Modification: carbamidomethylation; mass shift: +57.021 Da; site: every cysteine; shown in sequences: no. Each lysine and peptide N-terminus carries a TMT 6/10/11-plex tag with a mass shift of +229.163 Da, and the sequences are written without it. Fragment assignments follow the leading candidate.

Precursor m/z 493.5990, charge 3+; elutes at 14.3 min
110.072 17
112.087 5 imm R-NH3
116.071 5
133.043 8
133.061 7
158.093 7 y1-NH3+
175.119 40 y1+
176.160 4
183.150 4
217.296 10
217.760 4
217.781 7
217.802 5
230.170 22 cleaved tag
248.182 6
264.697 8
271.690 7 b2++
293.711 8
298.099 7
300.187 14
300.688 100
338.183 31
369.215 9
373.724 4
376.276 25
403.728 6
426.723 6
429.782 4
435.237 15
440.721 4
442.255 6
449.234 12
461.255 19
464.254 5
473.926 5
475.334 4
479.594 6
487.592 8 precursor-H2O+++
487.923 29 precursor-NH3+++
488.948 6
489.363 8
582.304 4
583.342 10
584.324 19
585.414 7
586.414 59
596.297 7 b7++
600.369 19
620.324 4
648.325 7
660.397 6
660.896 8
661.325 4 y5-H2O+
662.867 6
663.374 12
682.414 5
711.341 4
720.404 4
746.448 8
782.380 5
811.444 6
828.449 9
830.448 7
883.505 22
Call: RREEEMMIR
P(correct): 90%
Monoisotopic mass: 1477.7696 Da
Cleavages seen: 3 of 8
Protein match: Splicing factor proline and glutamine rich (Sfpq, A0ABZ3NND6)
Organism: Rattus norvegicus
Order taken from the database: R1-R2, E3-M7

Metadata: The sample was prepared from Rattus norvegicus. The sample: material: adenohypophysis; multiplexed conditions: negative control and GnRH (gonadorelin) treated. The protease here was trypsin. Acquisition details: instrument Q Exactive HF, fragmentation HCD.